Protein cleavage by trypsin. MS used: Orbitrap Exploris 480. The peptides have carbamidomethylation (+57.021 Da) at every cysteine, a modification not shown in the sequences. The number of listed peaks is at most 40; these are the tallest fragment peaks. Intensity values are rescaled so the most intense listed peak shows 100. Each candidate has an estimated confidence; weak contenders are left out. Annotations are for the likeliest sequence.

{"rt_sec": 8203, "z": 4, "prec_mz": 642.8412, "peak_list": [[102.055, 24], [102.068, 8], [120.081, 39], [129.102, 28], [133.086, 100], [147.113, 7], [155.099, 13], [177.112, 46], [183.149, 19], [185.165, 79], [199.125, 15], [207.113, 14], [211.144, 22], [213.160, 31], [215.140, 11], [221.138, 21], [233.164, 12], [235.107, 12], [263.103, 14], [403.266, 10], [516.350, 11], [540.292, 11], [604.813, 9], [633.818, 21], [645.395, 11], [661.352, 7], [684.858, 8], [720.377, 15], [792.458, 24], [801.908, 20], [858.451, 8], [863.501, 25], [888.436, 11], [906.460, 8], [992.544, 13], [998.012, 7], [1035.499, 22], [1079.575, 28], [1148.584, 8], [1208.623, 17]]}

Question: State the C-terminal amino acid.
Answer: That is lysine (K).

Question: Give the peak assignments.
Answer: 147.113 y1; 403.266 y3; 516.350 y4; 645.395 y5; 792.458 y6; 863.501 y7; 992.544 y8; 1079.575 y9; 540.292 y9++; 1208.623 y10; 604.813 y10++; 998.012 y17++; 213.160 b2; 661.352 b6; 129.102 y1-H2O; 185.165 a2; 235.107 internal FD-CO; 263.103 internal FD; 102.055 imm(E); 120.081 imm(F)

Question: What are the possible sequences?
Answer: VLFDVSKETVELESEAFELKQK (confidence 0.99)

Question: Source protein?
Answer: ATP synthase subunit 4, mitochondrial (ATP4, P05626), residues 157 to 178.

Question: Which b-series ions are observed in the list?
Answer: b2 and b6.

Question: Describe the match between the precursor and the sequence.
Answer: Error in ppm: -0.5 (calculated m/z 642.8415).

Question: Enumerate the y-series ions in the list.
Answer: y1, y3, y4, y5, y6, y7, y8, y9, y10 and y17.